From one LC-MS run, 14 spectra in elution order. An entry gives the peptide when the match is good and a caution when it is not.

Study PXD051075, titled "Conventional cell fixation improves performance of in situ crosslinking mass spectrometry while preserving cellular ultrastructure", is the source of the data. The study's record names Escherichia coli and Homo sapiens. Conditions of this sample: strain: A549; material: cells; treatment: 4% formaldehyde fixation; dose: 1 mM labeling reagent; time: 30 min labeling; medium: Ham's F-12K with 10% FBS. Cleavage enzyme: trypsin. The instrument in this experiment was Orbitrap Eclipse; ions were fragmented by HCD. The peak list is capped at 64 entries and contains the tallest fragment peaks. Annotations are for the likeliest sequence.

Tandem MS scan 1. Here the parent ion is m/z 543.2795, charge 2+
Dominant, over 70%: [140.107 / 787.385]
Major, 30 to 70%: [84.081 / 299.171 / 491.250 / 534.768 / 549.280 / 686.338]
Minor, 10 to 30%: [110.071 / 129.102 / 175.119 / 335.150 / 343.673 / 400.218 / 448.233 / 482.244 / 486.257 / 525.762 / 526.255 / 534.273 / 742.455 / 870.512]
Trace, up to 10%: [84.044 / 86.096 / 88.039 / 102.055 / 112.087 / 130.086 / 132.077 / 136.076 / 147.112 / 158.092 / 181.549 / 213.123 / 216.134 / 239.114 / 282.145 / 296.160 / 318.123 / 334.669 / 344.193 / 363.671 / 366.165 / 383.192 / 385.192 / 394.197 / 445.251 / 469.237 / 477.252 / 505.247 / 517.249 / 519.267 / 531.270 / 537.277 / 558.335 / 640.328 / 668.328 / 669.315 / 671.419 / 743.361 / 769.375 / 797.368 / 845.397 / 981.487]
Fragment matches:
ion	m/z
y1	175.119
y2	335.150
y3	448.233
y4	549.280
y5	686.338
y5(2+)	343.673
y6	787.385
y6(2+)	394.197
y7(2+)	486.257
b2	299.171
b3	400.218
b4	537.277
y1-NH3	158.092
y2-NH3	318.123
y4-H2O	531.270
y5-H2O	668.328
y5-NH3	669.315
y5-H2O(2+)	334.669
y6-H2O	769.375
y6-H2O(2+)	385.192
y7-H2O(2+)	477.252
b2-NH3	282.145
b3-NH3	383.192
b4-H2O	519.267
p-H2O(2+)	534.273
p-NH3(2+)	534.768
TH internal	239.114
immonium L/I	86.096
immonium H	110.071
immonium R-NH3	112.087
Putative peptide: NK[+56.0262]THTLC[+57.0215]R
ID confidence: 0.90
Other candidates: n/a

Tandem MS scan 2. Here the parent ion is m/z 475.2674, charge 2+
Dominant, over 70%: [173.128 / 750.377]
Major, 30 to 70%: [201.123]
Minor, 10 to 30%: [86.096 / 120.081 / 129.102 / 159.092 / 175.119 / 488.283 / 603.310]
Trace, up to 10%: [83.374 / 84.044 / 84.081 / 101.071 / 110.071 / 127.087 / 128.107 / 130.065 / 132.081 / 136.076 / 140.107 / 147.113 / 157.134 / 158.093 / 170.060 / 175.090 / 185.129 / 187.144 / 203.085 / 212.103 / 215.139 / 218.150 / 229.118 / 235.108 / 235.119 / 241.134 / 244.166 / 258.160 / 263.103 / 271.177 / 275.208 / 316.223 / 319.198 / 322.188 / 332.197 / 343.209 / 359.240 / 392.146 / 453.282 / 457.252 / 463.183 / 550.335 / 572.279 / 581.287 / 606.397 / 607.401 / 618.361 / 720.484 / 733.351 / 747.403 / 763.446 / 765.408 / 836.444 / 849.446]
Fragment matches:
ion	m/z
y1	175.119
y2	322.188
y4	581.287
y5	765.408
y6	836.444
b2	185.129
y1-NH3	158.093
a2	157.134
immonium Q-NH3	84.044
immonium L/I	86.096
immonium Q	101.071
immonium F	120.081
Putative peptide: LAK[+56.0262]MQFR
ID confidence: 0.75
Other candidates: n/a

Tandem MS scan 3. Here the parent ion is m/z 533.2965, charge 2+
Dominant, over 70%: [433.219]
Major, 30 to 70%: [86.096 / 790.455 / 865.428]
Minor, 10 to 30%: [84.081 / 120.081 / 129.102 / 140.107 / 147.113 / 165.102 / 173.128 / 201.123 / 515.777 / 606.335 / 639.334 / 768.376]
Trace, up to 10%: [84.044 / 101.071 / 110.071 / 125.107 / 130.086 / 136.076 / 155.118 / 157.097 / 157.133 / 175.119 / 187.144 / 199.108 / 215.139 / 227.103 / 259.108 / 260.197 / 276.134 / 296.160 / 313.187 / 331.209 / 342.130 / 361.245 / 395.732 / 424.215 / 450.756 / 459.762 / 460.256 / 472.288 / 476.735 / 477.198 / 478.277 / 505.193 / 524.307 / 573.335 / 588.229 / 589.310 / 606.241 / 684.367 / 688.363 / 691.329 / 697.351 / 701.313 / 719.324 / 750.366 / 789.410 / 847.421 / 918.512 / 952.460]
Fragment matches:
ion	m/z
y1	175.119
y3	331.209
y4	478.277
y5	606.335
y6	790.455
y6(2+)	395.732
y7	918.512
y7(2+)	459.762
b2	276.134
b3	460.256
y5-NH3	589.310
b2-NH3	259.108
immonium Q-NH3	84.044
immonium Q	101.071
immonium F	120.081
Putative peptide: FQK[+56.0262]QFGVR
ID confidence: 0.90
Other candidates: n/a

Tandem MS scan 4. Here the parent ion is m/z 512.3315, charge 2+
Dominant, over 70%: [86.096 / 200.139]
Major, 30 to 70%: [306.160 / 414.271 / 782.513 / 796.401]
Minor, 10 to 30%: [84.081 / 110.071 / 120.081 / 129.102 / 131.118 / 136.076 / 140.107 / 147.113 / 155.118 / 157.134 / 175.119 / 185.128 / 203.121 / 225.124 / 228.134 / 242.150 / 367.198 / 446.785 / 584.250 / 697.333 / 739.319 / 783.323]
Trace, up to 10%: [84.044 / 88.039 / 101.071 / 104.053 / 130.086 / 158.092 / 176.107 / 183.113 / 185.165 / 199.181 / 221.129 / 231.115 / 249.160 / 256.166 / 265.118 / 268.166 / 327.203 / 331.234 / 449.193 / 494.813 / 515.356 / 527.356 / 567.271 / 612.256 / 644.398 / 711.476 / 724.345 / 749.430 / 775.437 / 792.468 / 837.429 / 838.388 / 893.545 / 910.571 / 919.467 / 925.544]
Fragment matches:
ion	m/z
y1	147.113
y4	414.271
y5	527.356
y6	711.476
y7	782.513
y8	910.571
b2	242.150
b4(2+)	249.160
y1-H2O	129.102
y1-NH3	130.086
y8-NH3	893.545
b2-NH3	225.124
IPG internal	268.166
immonium Q-NH3	84.044
immonium K-NH3	84.081
immonium L/I	86.096
immonium Q	101.071
Putative peptide: IQAK[+56.0262]IPGLK
ID confidence: 0.90
Other candidates: n/a

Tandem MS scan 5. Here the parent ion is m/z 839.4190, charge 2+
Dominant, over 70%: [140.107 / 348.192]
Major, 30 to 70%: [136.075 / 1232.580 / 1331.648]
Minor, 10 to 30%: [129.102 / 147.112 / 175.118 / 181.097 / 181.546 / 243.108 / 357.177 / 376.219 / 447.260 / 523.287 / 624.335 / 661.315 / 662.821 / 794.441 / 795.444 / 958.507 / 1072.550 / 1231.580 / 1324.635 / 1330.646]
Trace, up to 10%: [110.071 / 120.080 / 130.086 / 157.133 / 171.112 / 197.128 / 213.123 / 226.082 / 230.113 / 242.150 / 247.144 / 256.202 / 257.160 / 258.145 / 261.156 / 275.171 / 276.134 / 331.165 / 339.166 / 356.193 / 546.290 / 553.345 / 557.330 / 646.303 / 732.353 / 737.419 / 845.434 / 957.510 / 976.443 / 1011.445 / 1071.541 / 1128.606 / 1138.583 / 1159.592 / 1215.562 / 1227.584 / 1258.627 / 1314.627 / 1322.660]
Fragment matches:
ion	m/z
y1	147.112
y2	275.171
y3	376.219
y4	523.287
y5	624.335
y6	737.419
y7	794.441
y8	957.510
y9	1071.541
y10	1231.580
y11	1330.646
b2	348.192
b3	447.260
y1-H2O	129.102
y1-NH3	130.086
y2-H2O	257.160
y2-NH3	258.145
b2-NH3	331.165
immonium F	120.080
immonium Y	136.075
Putative peptide: YK[+56.0262]VC[+57.0215]NYGLTFTQK
ID confidence: 0.90
Other candidates: n/a

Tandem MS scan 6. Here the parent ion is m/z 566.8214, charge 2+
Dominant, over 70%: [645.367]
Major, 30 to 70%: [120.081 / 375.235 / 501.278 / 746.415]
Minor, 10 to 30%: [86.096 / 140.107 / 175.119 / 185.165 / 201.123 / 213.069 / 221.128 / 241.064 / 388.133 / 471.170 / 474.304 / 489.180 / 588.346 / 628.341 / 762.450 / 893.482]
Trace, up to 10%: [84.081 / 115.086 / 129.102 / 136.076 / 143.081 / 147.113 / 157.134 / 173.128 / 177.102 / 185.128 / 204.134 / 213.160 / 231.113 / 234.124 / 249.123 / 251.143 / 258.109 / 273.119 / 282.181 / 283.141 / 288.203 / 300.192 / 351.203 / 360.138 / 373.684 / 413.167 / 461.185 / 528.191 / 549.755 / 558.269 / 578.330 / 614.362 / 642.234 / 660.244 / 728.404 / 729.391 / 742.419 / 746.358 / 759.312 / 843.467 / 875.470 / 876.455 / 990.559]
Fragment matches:
ion	m/z
y1	147.113
y2	204.134
y3	351.203
y5	578.330
y6	762.450
y8	990.559
b2	143.081
b3	258.109
y1-H2O	129.102
a2	115.086
immonium K-NH3	84.081
immonium L/I	86.096
immonium F	120.081
Putative peptide: AADLK[+56.0262]NLFGK
ID confidence: 0.75
Other candidates: n/a

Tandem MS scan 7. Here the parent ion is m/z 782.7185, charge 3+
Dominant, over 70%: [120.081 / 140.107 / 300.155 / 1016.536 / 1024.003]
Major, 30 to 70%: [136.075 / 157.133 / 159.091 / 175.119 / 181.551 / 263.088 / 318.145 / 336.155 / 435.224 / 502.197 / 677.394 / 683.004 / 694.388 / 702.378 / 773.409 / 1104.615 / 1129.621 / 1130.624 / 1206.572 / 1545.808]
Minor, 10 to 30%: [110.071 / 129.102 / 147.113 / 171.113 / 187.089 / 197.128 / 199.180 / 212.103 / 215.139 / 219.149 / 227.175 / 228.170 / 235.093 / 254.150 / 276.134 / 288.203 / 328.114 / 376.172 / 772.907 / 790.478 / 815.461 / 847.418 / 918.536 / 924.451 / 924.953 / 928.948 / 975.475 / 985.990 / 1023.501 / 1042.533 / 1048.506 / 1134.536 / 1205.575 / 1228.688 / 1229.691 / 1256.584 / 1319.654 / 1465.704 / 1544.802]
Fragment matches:
ion	m/z
y1	175.119
y6	677.394
y7	790.478
y8	918.536
y9	1104.615
y13	1544.802
y13(2+)	772.907
y16(2+)	924.451
y18(2+)	1023.501
b2	300.155
a1	157.133
immonium W	159.091
y13(2+) isotope	773.409
y16(2+) isotope	924.953
y18(2+) isotope	1024.003
y13 isotope	1545.808
Putative peptide: K[+56.0262]DPTGMDPDDIWQLSSSLKR selected as M+1
ID confidence: 0.40
Other candidates: n/a

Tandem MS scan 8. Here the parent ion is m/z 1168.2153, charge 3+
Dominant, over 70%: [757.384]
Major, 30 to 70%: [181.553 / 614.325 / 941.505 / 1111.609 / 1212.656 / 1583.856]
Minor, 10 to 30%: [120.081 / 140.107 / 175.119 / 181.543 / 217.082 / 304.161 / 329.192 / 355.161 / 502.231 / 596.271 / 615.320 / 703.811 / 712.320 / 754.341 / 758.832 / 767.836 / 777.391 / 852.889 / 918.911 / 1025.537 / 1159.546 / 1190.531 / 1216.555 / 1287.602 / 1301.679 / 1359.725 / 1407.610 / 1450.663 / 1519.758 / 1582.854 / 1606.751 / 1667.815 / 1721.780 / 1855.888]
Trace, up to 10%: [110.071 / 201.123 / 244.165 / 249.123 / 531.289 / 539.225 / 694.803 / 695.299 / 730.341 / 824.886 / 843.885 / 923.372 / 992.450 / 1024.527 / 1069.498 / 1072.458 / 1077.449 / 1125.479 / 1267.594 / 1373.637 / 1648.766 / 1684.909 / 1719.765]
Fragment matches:
ion	m/z
y1	175.119
y2	304.161
y4	531.289
y6	757.384
y7	941.505
y9	1111.609
y10	1212.656
y11	1359.725
y12	1519.758
b9	1077.449
b9(2+)	539.225
b10	1190.531
b12(2+)	703.811
b13(2+)	767.836
b15(2+)	852.889
b8-NH3	923.372
b12-H2O(2+)	694.803
b12-NH3(2+)	695.299
b13-H2O(2+)	758.832
b15-H2O(2+)	843.885
TD internal	217.082
FT internal	249.123
PEQ internal	355.161
immonium H	110.071
immonium F	120.081
Putative peptide: EGSTHNWQHITDQIGMFC[+57.0215]FTGLK[+56.0262]PEQVER selected as M+1
ID confidence: 0.90
Other candidates: n/a

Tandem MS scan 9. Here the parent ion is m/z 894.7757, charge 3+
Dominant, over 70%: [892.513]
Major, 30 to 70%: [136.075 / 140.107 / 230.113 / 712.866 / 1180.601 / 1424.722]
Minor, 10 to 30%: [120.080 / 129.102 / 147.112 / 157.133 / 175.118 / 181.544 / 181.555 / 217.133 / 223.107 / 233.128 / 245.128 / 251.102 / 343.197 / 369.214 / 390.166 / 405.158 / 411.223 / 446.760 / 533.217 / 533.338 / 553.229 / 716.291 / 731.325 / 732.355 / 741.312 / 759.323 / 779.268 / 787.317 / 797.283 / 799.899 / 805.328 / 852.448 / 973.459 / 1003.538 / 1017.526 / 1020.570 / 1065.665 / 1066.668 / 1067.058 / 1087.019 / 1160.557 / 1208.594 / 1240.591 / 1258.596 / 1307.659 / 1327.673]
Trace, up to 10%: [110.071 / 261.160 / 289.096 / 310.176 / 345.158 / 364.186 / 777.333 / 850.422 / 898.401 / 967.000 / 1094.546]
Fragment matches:
ion	m/z
y1	147.112
y2	310.176
y3	411.223
y7	892.513
y7(2+)	446.760
y8	1020.570
y9	1180.601
y10	1327.673
y11	1424.722
y11(2+)	712.866
b2	230.113
b3	343.197
b6	732.355
b10	1258.596
y1-H2O	129.102
y8-NH3	1003.538
b10-H2O	1240.591
PF-CO internal	217.133
YS-CO internal	223.107
PF internal	245.128
YS internal	251.102
C[+57.0215]Q internal	289.096
YSL internal	364.186
PSK[+56.0262] internal	369.214
PYE internal	390.166
PFC[+57.0215] internal	405.158
PFC[+57.0215]Q internal	533.217
PYEY internal	553.229
PYEYY internal	716.291
immonium F	120.080
immonium Y	136.075
Putative peptide: TQLPYEYYSLPFC[+57.0215]QPSK[+56.0262]ITYK
ID confidence: 0.90
Other candidates: n/a

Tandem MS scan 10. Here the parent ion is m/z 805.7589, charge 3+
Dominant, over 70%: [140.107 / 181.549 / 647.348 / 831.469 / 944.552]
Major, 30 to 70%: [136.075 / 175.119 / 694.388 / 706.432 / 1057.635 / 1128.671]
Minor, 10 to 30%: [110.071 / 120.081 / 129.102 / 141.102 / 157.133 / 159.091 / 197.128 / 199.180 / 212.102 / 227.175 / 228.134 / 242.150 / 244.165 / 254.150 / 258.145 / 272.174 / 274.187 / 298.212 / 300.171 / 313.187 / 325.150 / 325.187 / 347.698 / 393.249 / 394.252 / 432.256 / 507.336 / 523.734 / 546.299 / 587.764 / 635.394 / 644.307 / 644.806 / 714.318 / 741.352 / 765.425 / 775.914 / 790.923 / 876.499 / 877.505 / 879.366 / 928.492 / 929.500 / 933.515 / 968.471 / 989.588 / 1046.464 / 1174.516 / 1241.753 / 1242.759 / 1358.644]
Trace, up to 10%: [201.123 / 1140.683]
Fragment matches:
ion	m/z
y1	175.119
y2	274.187
y4	432.256
y5	546.299
y6	647.348
y7	831.469
y8	944.552
y9	1057.635
y10	1128.671
y11	1241.753
b2	300.171
b8	1046.464
b8(2+)	523.734
b9	1174.516
b9(2+)	587.764
b10(2+)	644.307
b11	1358.644
a2	272.174
SAV internal	258.145
LAL internal	298.212
QLA internal	313.187
immonium W	159.091
b10(2+) isotope	644.806
y11 isotope	1242.759
Putative peptide: LWDC[+57.0215]ETGK[+56.0262]QLALLK[+56.0262]TNSAVR
ID confidence: 0.90
Other candidates: n/a

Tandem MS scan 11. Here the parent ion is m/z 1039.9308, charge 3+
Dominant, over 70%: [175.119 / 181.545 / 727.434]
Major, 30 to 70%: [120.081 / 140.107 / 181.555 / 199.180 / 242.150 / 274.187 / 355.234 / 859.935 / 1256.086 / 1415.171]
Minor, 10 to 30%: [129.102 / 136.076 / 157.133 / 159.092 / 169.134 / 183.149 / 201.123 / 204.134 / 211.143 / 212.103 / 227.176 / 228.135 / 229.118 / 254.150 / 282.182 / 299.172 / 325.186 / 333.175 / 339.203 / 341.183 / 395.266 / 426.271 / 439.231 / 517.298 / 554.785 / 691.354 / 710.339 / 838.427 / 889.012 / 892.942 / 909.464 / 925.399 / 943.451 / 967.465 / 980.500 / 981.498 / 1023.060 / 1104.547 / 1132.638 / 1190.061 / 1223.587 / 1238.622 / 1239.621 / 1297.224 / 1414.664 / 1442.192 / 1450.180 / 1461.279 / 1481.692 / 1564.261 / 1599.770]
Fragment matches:
ion	m/z
y2	204.134
y3	333.175
y5	517.298
y7	727.434
b2	227.176
b3	355.234
b4	426.271
y1-H2O	129.102
a2	199.180
immonium W	159.092
Putative peptide: LLQAVTDLGWSRPTLIQEK[+56.0262]AIPLALEGK selected as M+1
ID confidence: 0.35
Other candidates: n/a

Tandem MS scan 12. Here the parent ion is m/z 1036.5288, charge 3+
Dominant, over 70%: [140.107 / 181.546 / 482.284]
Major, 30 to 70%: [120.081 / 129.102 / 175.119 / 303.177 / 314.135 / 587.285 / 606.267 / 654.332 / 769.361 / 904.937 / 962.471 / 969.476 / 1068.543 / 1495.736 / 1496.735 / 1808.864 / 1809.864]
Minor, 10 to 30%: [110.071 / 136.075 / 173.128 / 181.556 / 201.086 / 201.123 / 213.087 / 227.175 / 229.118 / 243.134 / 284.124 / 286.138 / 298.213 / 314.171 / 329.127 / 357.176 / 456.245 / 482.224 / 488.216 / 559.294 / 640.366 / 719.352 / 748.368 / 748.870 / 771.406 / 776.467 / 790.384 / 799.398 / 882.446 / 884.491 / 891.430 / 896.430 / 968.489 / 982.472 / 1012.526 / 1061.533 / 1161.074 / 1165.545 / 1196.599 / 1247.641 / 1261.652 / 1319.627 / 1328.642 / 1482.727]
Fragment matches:
ion	m/z
y1	175.119
b9	962.471
b10	1061.533
immonium H	110.071
immonium F	120.081
immonium Y	136.075
Putative peptide: FDVNTSAVQVLIEHIGNLDRAYEFAER selected as M+1
ID confidence: 0.25
Other candidates: GLPSTSSKEDVTPPLSPDDLKYIEEFNK selected as M+1, 0.25

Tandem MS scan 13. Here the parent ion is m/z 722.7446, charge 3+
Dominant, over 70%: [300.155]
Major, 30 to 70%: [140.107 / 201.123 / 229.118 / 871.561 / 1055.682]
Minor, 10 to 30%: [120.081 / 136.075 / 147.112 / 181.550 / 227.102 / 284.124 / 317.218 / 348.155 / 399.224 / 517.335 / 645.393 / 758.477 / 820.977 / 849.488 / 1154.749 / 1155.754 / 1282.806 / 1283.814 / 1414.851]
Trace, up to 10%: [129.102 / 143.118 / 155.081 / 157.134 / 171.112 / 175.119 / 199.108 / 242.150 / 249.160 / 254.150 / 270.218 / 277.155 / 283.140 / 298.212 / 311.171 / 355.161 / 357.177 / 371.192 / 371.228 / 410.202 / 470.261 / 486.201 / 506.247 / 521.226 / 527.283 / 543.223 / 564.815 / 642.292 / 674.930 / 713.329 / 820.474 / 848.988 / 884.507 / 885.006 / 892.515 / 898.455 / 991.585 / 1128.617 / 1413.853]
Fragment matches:
ion	m/z
y1	147.112
y3	317.218
y5	517.335
y6	645.393
y7	758.477
y8	871.561
y9	1055.682
y10	1154.749
y11	1282.806
y12	1413.853
y14(2+)	820.474
y15(2+)	848.988
y16(2+)	884.507
b2	229.118
b3	300.155
b4	399.224
b5	470.261
b6	527.283
y1-H2O	129.102
y7-NH3(2+)	371.228
a2	201.123
AV-CO internal	143.118
GP internal	155.081
AV internal	171.112
PE-CO internal	199.108
PE internal	227.102
LQ internal	242.150
K[+56.0262]L-CO internal	270.218
GPE internal	284.124
K[+56.0262]L internal	298.212
AGPE internal	355.161
PEMQ internal	486.201
y16(2+) isotope	885.006
y10 isotope	1155.754
y11 isotope	1283.814
Putative peptide: DLAVAGPEMQVK[+56.0262]LLQSLGLK
ID confidence: 0.90
Other candidates: n/a

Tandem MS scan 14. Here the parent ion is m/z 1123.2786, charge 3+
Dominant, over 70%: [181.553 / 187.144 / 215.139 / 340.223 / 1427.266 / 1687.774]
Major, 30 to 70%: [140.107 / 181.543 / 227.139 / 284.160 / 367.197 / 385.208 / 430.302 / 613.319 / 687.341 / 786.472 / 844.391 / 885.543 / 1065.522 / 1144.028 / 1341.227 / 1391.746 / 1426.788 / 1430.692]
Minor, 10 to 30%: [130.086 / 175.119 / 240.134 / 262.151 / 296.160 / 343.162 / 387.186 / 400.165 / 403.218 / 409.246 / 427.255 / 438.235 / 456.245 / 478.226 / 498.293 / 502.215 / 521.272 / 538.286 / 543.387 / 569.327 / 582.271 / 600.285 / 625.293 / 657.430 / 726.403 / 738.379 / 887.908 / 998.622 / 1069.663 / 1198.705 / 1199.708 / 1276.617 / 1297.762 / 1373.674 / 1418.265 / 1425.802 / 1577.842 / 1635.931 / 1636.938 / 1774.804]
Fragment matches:
ion	m/z
y3	430.302
y4	543.387
y5	657.430
y6	786.472
y7	885.543
y8	998.622
y9	1069.663
y10	1198.705
y11	1297.762
b2	215.139
b4	403.218
y1-NH3	130.086
y27-NH3(2+)	1418.265
b3-H2O	284.160
b4-H2O	385.208
b5-H2O	498.293
b6-H2O	569.327
a2	187.144
VEN internal	343.162
DLVV internal	427.255
IVEN internal	456.245
y10 isotope	1199.708
Putative peptide: TLSTIATSTDAASVVHSTDLVVEAIVENLK[+56.0262]VK
ID confidence: 0.40
Other candidates: n/a